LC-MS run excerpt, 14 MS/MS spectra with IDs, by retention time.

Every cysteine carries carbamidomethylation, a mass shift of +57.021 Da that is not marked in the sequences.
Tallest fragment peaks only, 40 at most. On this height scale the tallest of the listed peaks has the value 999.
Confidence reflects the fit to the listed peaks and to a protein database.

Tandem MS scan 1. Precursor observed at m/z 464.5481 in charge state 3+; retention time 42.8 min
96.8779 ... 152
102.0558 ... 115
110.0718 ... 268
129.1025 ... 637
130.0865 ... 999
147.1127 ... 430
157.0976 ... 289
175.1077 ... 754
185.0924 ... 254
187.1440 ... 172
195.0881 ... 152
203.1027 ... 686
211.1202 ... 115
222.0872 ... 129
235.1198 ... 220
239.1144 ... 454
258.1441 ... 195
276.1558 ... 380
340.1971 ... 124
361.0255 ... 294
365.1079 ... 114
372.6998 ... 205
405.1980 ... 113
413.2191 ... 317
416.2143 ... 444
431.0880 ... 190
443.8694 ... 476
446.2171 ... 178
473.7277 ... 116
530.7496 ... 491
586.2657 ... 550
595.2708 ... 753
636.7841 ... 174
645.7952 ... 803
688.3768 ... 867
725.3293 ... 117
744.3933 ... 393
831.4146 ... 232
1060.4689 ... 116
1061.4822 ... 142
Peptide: TTENDSPNKEEK
ID confidence: 99%
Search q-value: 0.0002
Order taken from the database: P7-K9
What each peak is: [(147.11, "y_1 +K"), (276.16, "y_2 +E"), (405.20, "y_3 +E"), (744.39, "y_6 +PNK"), (372.70, "y_6^2"), (831.41, "y_7 +S"), (416.21, "y_7^2"), (473.73, "y_8^2 +D"), (530.75, "y_9^2 +N"), (595.27, "y_10^2 +E"), (645.80, "y_11^2 +T"), (203.10, "b_2 +TT"), (129.10, "y_1-H2O"), (130.09, "y_1-NH3"), (258.14, "y_2-H2O"), (586.27, "y_10-H2O^2"), (636.78, "y_11-H2O^2"), (185.09, "b_2-H2O"), (175.11, "a_2"), (340.20, "internal PNK"), (102.06, "immonium E")]

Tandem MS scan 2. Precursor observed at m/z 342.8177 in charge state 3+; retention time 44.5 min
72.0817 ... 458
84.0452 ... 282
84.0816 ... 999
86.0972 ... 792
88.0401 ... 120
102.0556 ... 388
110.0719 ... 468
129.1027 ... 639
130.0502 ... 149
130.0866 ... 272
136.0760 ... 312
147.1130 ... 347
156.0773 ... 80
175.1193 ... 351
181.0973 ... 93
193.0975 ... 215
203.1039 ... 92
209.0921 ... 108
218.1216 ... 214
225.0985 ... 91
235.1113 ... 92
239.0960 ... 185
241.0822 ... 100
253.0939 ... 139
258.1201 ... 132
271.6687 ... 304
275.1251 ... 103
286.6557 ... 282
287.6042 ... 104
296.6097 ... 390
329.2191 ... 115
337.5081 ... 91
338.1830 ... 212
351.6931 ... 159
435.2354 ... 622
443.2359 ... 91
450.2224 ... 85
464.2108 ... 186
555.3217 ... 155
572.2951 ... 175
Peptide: SHHDDPYR
ID confidence: 99%
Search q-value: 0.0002
Order taken from the database: S1-H2, H3-D4
What each peak is: [(175.12, "y_1 +R"), (338.18, "y_2 +Y"), (435.24, "y_3 +P"), (218.12, "y_3^2"), (225.10, "b_2 +SH"), (239.10, "b_4^2 +HD"), (296.61, "b_5^2 +D"), (287.60, "b_5-H2O^2"), (88.04, "immonium D"), (110.07, "immonium H"), (136.08, "immonium Y")]

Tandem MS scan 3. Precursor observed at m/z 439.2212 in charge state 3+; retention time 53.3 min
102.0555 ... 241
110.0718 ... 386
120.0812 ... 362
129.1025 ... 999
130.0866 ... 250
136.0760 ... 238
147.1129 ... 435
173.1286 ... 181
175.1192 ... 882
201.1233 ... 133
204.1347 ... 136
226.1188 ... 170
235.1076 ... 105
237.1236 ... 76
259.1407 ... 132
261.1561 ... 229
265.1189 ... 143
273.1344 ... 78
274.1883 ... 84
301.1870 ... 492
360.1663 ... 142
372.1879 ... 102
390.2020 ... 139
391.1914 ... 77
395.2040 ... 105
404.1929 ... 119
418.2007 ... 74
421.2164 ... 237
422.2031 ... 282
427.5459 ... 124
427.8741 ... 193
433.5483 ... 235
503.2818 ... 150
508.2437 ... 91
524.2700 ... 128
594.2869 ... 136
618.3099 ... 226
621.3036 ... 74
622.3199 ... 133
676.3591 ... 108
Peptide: KNWQHSAYPGK
ID confidence: 90%
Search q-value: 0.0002
Order taken from the database: N2-H5, A7-Y8
What each peak is: [(147.11, "y_1 +K"), (204.13, "y_2 +G"), (301.19, "y_3 +P"), (622.32, "y_6 +SAY"), (594.29, "y_10^2"), (391.19, "b_6^2"), (508.24, "b_8^2 +AY"), (129.10, "y_1-H2O"), (130.09, "y_1-NH3"), (226.12, "b_2-NH3"), (418.20, "b_7-NH3^2"), (433.55, "p-NH3^3"), (110.07, "immonium H"), (136.08, "immonium Y")]

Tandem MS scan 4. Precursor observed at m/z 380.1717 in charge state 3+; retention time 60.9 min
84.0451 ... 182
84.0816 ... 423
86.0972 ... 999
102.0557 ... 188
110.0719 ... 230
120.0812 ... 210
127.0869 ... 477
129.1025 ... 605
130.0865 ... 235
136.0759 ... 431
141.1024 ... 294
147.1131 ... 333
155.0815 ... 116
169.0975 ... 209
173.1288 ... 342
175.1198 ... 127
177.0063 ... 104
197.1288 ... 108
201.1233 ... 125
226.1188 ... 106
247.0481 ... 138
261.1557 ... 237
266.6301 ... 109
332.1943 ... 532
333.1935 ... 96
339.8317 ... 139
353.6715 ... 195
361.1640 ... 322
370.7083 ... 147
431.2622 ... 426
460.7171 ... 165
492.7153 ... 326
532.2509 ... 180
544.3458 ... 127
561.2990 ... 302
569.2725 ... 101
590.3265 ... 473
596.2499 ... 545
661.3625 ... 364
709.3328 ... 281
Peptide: GPYDHFM[Oxidation]QK
ID confidence: 99%
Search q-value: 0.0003
Order taken from the database: Y3-D4, F6-Q8
What each peak is: [(147.11, "y_1 +K"), (569.27, "y_4 +FM[Oxidation]Q"), (353.67, "y_5^2 +H"), (492.72, "y_7^2 +YD"), (361.16, "y_8^3 +P"), (155.08, "b_2 +GP"), (129.10, "y_1-H2O"), (130.09, "y_1-NH3"), (460.72, "y_7-CH4SO^2"), (127.09, "a_2"), (84.05, "immonium Q-NH3"), (84.08, "immonium K-NH3"), (110.07, "immonium H"), (120.08, "immonium F"), (136.08, "immonium Y")]

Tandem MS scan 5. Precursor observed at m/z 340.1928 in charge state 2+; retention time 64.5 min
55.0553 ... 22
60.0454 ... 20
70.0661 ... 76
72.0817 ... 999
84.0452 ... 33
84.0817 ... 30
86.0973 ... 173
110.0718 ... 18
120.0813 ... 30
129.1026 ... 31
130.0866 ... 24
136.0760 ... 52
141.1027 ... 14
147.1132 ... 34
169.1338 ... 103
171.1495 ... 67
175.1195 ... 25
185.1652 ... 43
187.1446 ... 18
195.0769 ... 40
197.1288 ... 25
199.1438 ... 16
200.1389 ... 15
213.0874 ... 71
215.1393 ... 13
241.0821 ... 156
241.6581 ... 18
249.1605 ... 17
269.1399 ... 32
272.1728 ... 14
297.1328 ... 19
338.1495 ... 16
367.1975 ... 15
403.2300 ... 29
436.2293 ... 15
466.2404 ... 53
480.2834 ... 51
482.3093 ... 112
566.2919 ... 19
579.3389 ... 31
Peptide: IYGAGAK
ID confidence: 90%
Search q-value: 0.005
Order taken from the database: G3-A6
What each peak is: [(147.11, "y_1 +K"), (403.23, "y_5"), (566.29, "y_6 +Y"), (129.10, "y_1-H2O"), (130.09, "y_1-NH3"), (200.14, "y_2-H2O"), (249.16, "a_2"), (84.08, "immonium K-NH3"), (86.10, "immonium L/I"), (136.08, "immonium Y")]

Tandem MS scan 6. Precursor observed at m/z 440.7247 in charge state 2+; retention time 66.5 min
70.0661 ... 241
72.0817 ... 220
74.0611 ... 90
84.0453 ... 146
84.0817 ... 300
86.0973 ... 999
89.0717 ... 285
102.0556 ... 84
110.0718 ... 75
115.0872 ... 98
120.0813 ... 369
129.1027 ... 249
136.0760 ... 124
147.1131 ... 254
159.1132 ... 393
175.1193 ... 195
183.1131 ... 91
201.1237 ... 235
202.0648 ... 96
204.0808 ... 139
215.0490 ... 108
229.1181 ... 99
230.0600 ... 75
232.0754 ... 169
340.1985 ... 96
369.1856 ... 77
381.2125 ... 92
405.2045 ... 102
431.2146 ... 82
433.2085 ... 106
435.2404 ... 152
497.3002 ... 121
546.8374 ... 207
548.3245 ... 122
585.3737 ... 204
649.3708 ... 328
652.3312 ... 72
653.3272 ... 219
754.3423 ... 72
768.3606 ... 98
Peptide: ACTIM[Oxidation]LR
ID confidence: 99%
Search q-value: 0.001
Order taken from the database: M5-L6
What each peak is: [(175.12, "y_1 +R"), (435.24, "y_3 +M[Oxidation]L"), (548.32, "y_4 +I"), (649.37, "y_5 +T"), (405.20, "y_6^2 +C"), (232.08, "b_2 +AC"), (585.37, "y_5-CH4SO"), (204.08, "a_2"), (74.06, "immonium T"), (86.10, "immonium L/I")]

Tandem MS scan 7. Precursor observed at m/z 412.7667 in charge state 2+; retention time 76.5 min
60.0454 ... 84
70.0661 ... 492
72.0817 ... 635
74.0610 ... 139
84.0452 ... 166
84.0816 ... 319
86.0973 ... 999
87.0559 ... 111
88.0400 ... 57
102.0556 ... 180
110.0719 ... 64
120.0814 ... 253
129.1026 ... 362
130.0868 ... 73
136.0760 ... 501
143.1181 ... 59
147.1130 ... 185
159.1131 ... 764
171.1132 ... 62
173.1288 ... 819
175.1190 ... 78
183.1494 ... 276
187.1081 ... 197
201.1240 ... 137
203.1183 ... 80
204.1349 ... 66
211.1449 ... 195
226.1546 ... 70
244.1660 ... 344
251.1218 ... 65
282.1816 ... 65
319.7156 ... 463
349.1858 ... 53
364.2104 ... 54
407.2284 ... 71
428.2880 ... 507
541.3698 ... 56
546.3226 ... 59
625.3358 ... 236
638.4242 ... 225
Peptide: SVPLPLAK
ID confidence: 98%
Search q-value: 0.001
Order taken from the database: S1-V2, P5-A7
What each peak is: [(147.11, "y_1 +K"), (428.29, "y_4 +PLA"), (541.37, "y_5 +L"), (638.42, "y_6 +P"), (319.72, "y_6^2"), (187.11, "b_2 +SV"), (129.10, "y_1-H2O"), (130.09, "y_1-NH3"), (201.12, "y_2-NH3"), (60.05, "a_1"), (159.11, "a_2"), (183.15, "internal PL-CO"), (211.14, "internal PL"), (282.18, "internal PLA"), (70.07, "immonium P"), (72.08, "immonium V"), (84.08, "immonium K-NH3"), (86.10, "immonium L/I")]

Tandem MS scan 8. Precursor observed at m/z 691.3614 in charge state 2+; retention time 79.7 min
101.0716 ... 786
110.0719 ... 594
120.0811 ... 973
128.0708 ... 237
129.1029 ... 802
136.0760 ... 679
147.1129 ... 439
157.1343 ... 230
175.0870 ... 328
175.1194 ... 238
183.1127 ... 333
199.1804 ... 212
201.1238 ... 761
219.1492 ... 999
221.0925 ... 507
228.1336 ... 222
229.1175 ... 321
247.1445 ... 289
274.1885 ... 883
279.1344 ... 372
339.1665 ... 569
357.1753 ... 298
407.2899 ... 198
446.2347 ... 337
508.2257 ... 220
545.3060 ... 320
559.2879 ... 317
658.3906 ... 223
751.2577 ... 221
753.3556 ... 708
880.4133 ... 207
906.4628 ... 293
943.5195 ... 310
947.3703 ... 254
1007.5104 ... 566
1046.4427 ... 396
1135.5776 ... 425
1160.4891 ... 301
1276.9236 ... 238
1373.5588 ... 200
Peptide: FVQTTM[Oxidation]LVGDVR
ID confidence: 99%
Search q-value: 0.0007
Order taken from the database: F1-V2, T5-M6, G9-D10
What each peak is: [(175.12, "y_1 +R"), (274.19, "y_2 +V"), (446.23, "y_4 +GD"), (545.31, "y_5 +V"), (658.39, "y_6 +L"), (906.46, "y_8 +TM[Oxidation]"), (1007.51, "y_9 +T"), (1135.58, "y_10 +Q"), (247.14, "b_2 +FV"), (943.52, "y_9-CH4SO"), (559.29, "b_5-H2O"), (219.15, "a_2"), (101.07, "immonium Q"), (120.08, "immonium F")]

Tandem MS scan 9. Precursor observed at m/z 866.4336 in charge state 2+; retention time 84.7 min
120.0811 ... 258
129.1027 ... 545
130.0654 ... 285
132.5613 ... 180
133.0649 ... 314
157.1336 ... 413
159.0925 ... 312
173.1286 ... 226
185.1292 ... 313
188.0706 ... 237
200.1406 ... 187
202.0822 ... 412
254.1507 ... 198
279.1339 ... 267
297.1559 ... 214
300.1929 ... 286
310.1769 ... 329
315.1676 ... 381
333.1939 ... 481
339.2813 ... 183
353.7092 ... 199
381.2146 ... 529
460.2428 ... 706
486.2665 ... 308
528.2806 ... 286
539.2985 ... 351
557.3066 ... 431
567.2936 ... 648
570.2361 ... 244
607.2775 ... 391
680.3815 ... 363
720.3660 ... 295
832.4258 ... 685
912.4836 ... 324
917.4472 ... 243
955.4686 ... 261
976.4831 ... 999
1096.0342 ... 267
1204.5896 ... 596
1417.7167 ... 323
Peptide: NSLNVDIGVNVM[Oxidation]PSEK
ID confidence: 90%
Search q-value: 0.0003
Order taken from the database: N1-S2, N4-V5, D6-I7, G8-V9, N10-V11, P13-K16
What each peak is: [(460.24, "y_4"), (607.28, "y_5 +M[Oxidation]"), (976.48, "y_9"), (1204.59, "y_11 +DI"), (1417.72, "y_13 +NV"), (202.08, "b_2 +NS"), (315.17, "b_3 +L"), (528.28, "b_5 +NV"), (912.48, "b_9"), (129.10, "y_1-H2O"), (297.16, "b_3-H2O")]

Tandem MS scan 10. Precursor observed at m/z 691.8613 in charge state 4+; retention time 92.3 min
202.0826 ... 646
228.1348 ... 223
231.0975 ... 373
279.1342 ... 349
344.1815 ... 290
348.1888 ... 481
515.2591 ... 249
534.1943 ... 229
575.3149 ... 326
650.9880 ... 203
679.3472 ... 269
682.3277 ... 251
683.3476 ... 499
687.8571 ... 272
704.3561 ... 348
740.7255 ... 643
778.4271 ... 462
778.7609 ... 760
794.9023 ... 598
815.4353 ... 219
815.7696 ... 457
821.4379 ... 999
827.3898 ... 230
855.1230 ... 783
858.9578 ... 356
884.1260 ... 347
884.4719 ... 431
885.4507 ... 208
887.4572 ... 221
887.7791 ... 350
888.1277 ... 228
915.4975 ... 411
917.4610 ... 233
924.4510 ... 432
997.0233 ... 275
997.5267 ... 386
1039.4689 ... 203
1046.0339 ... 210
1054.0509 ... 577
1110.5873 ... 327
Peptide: NSTELLNYLKPKPLNDGYENISNK
ID confidence: 99%
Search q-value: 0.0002
Order taken from the database: P11-K12, P13-N15, G17-Y18, N20-I21, S22-K24
What each peak is: [(348.19, "y_3 +SNK"), (575.31, "y_5 +NI"), (704.36, "y_6 +E"), (924.45, "y_8 +GY"), (1039.47, "y_9 +D"), (682.33, "y_12^2 +PLN"), (794.90, "y_14^2 +PK"), (858.96, "y_15^2 +K"), (915.50, "y_16^2 +L"), (997.02, "y_17^2 +Y"), (1054.05, "y_18^2 +N"), (1110.59, "y_19^2 +L"), (740.73, "y_19^3"), (778.43, "y_20^3 +L"), (821.44, "y_21^3 +E"), (855.12, "y_22^3 +T"), (884.13, "y_23^3 +S"), (202.08, "b_2 +NS"), (228.13, "internal LN"), (231.10, "internal TE"), (344.18, "internal TEL"), (778.76, "y_20^3 13C"), (997.53, "y_17^2 13C")]

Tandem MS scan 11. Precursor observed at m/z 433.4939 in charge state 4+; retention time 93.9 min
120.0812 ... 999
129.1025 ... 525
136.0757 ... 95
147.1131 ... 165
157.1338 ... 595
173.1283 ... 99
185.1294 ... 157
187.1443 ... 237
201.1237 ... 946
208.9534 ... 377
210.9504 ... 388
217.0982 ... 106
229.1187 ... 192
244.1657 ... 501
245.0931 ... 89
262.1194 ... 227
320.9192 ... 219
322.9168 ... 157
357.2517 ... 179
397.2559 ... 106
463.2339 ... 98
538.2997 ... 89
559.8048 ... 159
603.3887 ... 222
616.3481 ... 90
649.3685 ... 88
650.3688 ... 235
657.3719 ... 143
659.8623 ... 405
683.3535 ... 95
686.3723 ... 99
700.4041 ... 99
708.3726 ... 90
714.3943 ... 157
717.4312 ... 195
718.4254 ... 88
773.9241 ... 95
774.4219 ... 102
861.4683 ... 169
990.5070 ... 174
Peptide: ALDLSLKEFGPYHIK
ID confidence: 99%
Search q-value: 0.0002
Order taken from the database: A1-L2, D3-L4, P11-Y12, H13-I14
What each peak is: [(147.11, "y_1 +K"), (397.26, "y_3 +HI"), (657.37, "y_5 +PY"), (714.39, "y_6 +G"), (861.47, "y_7 +F"), (990.51, "y_8 +E"), (559.80, "y_9^2 +K"), (616.35, "y_10^2 +L"), (659.86, "y_11^2 +S"), (773.92, "y_13^2 +DL"), (185.13, "b_2 +AL"), (129.10, "y_1-H2O"), (157.13, "a_2"), (120.08, "immonium F"), (136.08, "immonium Y"), (774.42, "y_13^2 13C")]

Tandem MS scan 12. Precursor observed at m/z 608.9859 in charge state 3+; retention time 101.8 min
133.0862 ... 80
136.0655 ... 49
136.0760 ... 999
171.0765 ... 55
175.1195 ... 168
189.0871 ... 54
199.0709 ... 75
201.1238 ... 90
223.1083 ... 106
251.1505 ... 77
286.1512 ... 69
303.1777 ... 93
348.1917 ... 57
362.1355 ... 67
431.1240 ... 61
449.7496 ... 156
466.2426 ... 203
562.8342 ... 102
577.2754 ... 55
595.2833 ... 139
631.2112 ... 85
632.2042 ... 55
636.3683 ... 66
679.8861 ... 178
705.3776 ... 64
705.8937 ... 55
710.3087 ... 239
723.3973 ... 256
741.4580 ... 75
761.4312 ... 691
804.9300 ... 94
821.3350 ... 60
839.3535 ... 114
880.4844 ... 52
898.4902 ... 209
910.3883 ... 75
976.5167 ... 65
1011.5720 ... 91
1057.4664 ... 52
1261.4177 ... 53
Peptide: ESYSSFILHPFQTIR
ID confidence: 90%
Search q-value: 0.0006
Order taken from the database: E1-S2, P10-I14
What each peak is: [(175.12, "y_1 +R"), (761.43, "y_6"), (898.49, "y_7 +H"), (449.75, "y_7^2"), (1011.57, "y_8 +L"), (562.83, "y_9^2 +I"), (636.37, "y_10^2 +F"), (679.89, "y_11^2 +S"), (723.40, "y_12^2 +S"), (804.93, "y_13^2 +Y"), (880.48, "y_7-H2O"), (199.07, "b_2-H2O"), (362.14, "b_3-H2O"), (189.09, "a_2"), (251.15, "internal LH"), (348.19, "internal SFI"), (136.08, "immonium Y")]

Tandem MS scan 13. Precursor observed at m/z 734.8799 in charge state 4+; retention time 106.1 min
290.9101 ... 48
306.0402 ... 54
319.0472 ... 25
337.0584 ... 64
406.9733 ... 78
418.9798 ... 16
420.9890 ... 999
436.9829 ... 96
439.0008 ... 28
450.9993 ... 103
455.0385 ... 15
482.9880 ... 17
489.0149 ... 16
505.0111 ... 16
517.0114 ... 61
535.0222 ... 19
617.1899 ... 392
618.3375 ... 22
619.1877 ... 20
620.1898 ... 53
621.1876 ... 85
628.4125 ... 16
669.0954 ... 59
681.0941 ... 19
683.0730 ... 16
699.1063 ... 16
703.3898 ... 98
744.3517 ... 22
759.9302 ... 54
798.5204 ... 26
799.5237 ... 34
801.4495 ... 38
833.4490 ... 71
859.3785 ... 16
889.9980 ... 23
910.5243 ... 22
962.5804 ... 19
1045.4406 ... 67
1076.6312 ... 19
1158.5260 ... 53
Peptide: HCIYGLDADLIM[Oxidation]LGLSTHGPHFALLR
ID confidence: 90%
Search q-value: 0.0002
Order taken from the database: H1-L6, A8-D9, G14-L15, S16-H18, G19-R26
What each peak is: [(910.52, "y_8"), (618.34, "y_11^2 +STH"), (703.39, "y_13^2 +GL"), (759.93, "y_14^2 +L"), (833.45, "y_15^2 +M[Oxidation]"), (890.00, "y_16^2 +I"), (744.35, "b_6"), (859.38, "b_7 +D"), (1045.44, "b_9 +AD"), (1158.53, "b_10 +L"), (801.45, "y_15-CH4SO^2")]

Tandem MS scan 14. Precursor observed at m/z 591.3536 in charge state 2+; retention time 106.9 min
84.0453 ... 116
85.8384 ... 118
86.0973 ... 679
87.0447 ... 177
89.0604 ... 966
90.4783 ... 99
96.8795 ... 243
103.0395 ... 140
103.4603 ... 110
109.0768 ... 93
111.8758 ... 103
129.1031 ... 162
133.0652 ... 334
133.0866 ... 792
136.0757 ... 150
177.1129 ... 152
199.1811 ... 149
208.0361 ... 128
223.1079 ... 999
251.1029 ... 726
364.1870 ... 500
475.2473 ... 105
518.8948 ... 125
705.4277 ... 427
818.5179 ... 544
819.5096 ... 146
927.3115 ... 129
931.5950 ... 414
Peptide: SYLLLFNAIK
ID confidence: 90%
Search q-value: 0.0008
Order taken from the database: S1-Y2, L5-K10
What each peak is: [(705.43, "y_6"), (818.52, "y_7 +L"), (931.60, "y_8 +L"), (251.10, "b_2 +SY"), (364.19, "b_3 +L"), (129.10, "y_1-H2O"), (223.11, "a_2"), (86.10, "immonium L/I"), (136.08, "immonium Y")]

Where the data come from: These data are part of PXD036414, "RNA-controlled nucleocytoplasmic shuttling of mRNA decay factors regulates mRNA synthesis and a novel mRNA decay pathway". Taxon: Saccharomyces cerevisiae. FLAG-tagged Xrn1 interactome affinity purified from yeast, separated by SDS-PAGE, in-gel trypsin digestion, LC-MS/MS on Q Exactive. Sample conditions: treatment: anti-FLAG pull-down (bait Xrn1-FLAG); extract: SDS-PAGE in-gel tryptic digest. For digestion, trypsin was used. How were the spectra acquired? On Q Exactive, using HCD.